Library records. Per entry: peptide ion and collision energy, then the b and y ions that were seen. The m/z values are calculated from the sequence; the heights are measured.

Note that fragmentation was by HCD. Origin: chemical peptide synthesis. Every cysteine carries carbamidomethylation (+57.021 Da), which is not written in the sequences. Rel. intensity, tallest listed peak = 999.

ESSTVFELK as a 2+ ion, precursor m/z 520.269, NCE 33
147.113 250 y1
217.082 70 b2
260.197 619 y2
318.192 20 y5 2+
389.239 200 y3
536.308 999 y4
635.376 430 y5
736.424 180 y6
823.456 200 y7
910.488 60 y8

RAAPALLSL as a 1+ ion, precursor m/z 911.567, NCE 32
228.146 333 b2
299.183 871 b3
467.272 410 b5
580.357 397 b6
613.392 653 y6
684.429 243 y7
693.441 653 b7
780.473 999 b8

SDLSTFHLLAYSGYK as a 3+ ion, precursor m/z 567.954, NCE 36
147.113 519 y1
203.066 859 b2
310.176 260 y2
367.198 330 y3
403.182 60 b4
454.230 529 y4
526.282 679 y9 2+
599.816 100 y10 2+
617.293 390 y5
688.330 659 y6
693.856 320 y12 2+
750.398 100 y13 2+
801.414 999 y7
914.498 849 y8
1051.557 430 y9
1198.625 80 y10

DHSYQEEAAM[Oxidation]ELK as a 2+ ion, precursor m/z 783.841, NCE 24
147.113 88 y1
253.093 999 b2
260.197 118 y2
340.125 309 b3
389.239 59 y3
503.188 132 b4
516.207 15 b9 2+
536.275 73 y4
589.725 44 b10 2+
607.312 103 y5
631.247 176 b5
654.246 88 b11 2+
678.349 132 y6
726.327 323 y12 2+
760.290 118 b6
807.392 132 y7
889.332 103 b7
936.434 206 y8
960.369 88 b8
1031.406 88 b9
1064.493 235 y9
1178.442 44 b10
1227.556 279 y10
1307.484 88 b11
1314.588 617 y11
1420.568 73 b12

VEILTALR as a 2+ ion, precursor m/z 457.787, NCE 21
175.119 20 y1
229.118 929 b2
288.203 20 y2
342.202 260 b3
343.732 90 y6 2+
359.240 80 y3
408.253 20 y7 2+
455.286 60 b4
460.288 400 y4
556.334 10 b5
573.372 549 y5
686.456 999 y6
815.499 150 y7

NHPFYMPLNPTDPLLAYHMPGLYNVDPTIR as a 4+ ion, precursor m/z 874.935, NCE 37
175.119 130 y1
252.109 350 b2
349.162 30 b3
395.671 20 b6 2+
486.303 999 y4
496.230 60 b4
601.330 60 y5
622.835 40 y11 2+
659.294 290 b5
756.885 20 y13 2+
790.334 470 b6
814.442 80 y7
977.505 70 y8
1000.471 70 b8
1035.546 70 y18 2+
1090.589 20 y9
1114.514 80 b9
1147.611 20 y10
1192.109 30 y21 2+
1244.663 490 y11
1375.704 110 y12
1512.763 80 y13
1675.826 40 y14
1746.863 30 y15

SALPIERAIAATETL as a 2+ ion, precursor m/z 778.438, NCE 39
132.102 569 y1
159.076 659 b2
233.150 999 y2
272.160 220 b3
362.192 30 y3
369.213 70 b4
419.743 30 b8 2+
611.340 30 b6
767.441 240 b7
838.478 250 b8
945.536 100 y9
951.562 250 b9
1022.599 330 b10
1074.579 70 y10
1093.636 320 b11
1187.663 90 y11
1194.684 130 b12
1284.716 739 y12
1323.727 260 b13
1397.800 40 y13

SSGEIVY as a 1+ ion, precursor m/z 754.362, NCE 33
175.071 90 b2
182.081 40 y1
232.093 100 b3
281.150 70 y2
361.135 999 b4
474.219 320 b5
573.288 60 b6

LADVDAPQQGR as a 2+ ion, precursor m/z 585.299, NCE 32
175.119 30 y1
185.128 230 b2
232.140 50 y2
293.159 50 y5 2+
300.155 569 b3
360.199 30 y3
399.224 40 b4
488.258 30 y4
514.251 40 b5
528.757 30 y10 2+
585.310 999 y5
656.347 569 y6
771.374 769 y7
870.443 180 y8
985.470 450 y9
1056.507 130 y10

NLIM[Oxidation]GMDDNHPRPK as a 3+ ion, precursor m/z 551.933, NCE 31
147.113 230 y1
228.134 669 b2
244.166 290 y2
341.218 280 b3
374.714 120 y6 2+
400.267 30 y3
432.228 50 y7 2+
497.319 919 y4
555.261 90 y9 2+
583.772 569 y10 2+
634.378 90 y5
657.290 999 y11 2+
676.316 40 b6
713.832 719 y12 2+
748.421 180 y6
770.374 40 y13 2+
863.448 150 y7
978.475 120 y8
1166.537 180 y10

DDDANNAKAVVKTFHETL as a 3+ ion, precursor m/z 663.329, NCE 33
132.102 280 y1
231.061 999 b2
233.150 370 y2
346.088 799 b3
417.125 120 b4
422.675 20 b8 2+
438.235 60 y7 2+
458.194 40 b9 2+
487.769 50 y8 2+
499.251 280 y4
531.168 40 b5
572.822 30 y10 2+
636.869 70 y11 2+
645.211 40 b6
646.320 110 y5
672.388 50 y12 2+
716.248 90 b7
747.367 170 y6
786.431 110 y14 2+
813.897 110 b15 2+
821.949 80 y15 2+
875.462 190 y7
878.418 30 b16 2+
879.463 90 y16 2+
915.380 130 b9
974.531 130 y8
1014.449 60 b10
1073.599 60 y9
1113.517 30 b11
1144.636 100 y10
1272.731 40 y11